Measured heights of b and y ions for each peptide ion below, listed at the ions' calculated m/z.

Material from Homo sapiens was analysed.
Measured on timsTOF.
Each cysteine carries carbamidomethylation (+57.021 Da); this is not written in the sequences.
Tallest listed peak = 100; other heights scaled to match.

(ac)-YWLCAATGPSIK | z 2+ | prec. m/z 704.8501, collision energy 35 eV
347.229 36 y3+
392.160 50 b2+
444.282 95 y4+
501.303 23 y5+
505.245 41 b3+
602.351 50 y6+
665.275 42 b4+
673.388 83 y7+
736.312 23 b5+
744.425 51 y8+
807.349 76 b6+
904.456 100 y9+
908.397 49 b7+
1017.540 75 y10+
1203.619 20 y11+

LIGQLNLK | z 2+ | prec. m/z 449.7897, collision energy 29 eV
227.175 21 b2+
260.197 9 y2+
374.240 19 y3+
412.255 9 b4+
487.324 18 y4+
525.340 11 b5+
615.382 15 y5+
639.382 5 b6+
672.404 100 y6+
785.488 33 y7+

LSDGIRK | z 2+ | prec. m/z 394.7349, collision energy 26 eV
303.214 20 y2+
316.150 37 b3+
416.298 21 y3+
473.319 47 y4+
588.346 45 y5+
642.357 22 b6+
675.378 100 y6+

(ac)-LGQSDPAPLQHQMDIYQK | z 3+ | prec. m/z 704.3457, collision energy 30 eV
341.182 78 b3+
428.214 23 b4+
438.235 100 y3+
543.241 52 b5+
551.319 36 y4+
640.294 20 b6+
652.327 69 y10++
700.853 98 y11++
711.331 40 b7+
780.859 31 b14++
784.898 97 y13++
797.386 26 y6+
808.384 33 b8+
837.401 22 b15++
842.412 98 y14++
885.928 70 y15++
925.445 43 y7+
949.957 56 y16++
978.468 37 y17++
1062.504 37 y8+
1190.562 20 y9+

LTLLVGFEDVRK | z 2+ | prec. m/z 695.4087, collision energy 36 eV
215.139 100 b2+
328.223 56 b3+
402.282 31 y3+
441.307 53 b4+
793.420 30 y6+
850.442 25 y7+
949.510 55 y8+
1062.594 37 y9+
1276.726 18 y11+

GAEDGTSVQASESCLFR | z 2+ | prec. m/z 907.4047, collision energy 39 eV
373.135 25 b4+
430.157 22 b5+
435.271 35 y3+
531.205 38 b6+
595.302 71 y4+
618.237 20 b7+
682.334 14 y5+
717.305 20 b8+
811.377 22 y6+
845.364 26 b9+
898.409 100 y7+
916.401 27 b10+
969.446 23 y8+
1097.504 27 y9+
1196.573 16 y10+
1283.605 15 y11+
1379.538 32 b14+
1441.674 29 y13+

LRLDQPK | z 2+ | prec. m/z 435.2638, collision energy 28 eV
244.166 14 y2+
270.192 19 b2+
372.224 20 y3+
487.251 16 y4+
498.303 73 b4+
600.335 31 y5+
626.362 100 b5+
756.436 13 y6+

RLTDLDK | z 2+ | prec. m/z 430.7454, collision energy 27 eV
262.140 30 y2+
270.192 16 b2+
371.240 15 b3+
375.224 16 y3+
486.267 100 b4+
490.251 32 y4+
591.298 29 y5+
599.351 27 b5+
704.383 13 y6+
714.378 87 b6+

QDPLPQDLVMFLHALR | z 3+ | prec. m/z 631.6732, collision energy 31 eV
244.093 50 b2+
341.146 32 b3+
359.240 40 y3+
454.230 49 b4+
496.299 37 y4+
550.326 55 y9++
551.282 76 b5+
609.383 52 y5+
720.395 100 y12++
756.452 18 y6+
794.368 23 b7+
825.463 36 y14++
882.977 65 y15++
887.492 38 y7+
986.560 16 y8+
1099.645 53 y9+

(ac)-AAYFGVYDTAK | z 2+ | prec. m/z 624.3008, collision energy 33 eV
348.155 100 b3+
434.225 76 y4+
597.288 71 y5+
696.356 62 y6+
753.378 77 y7+
814.377 71 b7+
900.446 34 y8+
1063.510 22 y9+

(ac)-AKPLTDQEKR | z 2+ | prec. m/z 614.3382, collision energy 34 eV
303.214 10 y2+
432.257 48 y3+
452.287 18 b4+
560.315 20 y4+
668.361 11 b6+
675.342 18 y5+
776.390 16 y6+
889.474 25 y7+
986.527 100 y8+

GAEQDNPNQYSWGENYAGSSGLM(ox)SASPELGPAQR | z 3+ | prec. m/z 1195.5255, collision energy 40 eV
471.267 66 y4+
477.754 92 y9++
615.237 72 b6+
954.500 46 y9+
1004.973 92 y20++
1025.537 66 y10+
1112.569 100 y11+

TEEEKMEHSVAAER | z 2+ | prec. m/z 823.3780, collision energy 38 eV
360.140 100 b3+
617.278 47 b5+
632.336 33 y6+
769.395 47 y7+
898.438 64 y8+
1029.478 54 y9+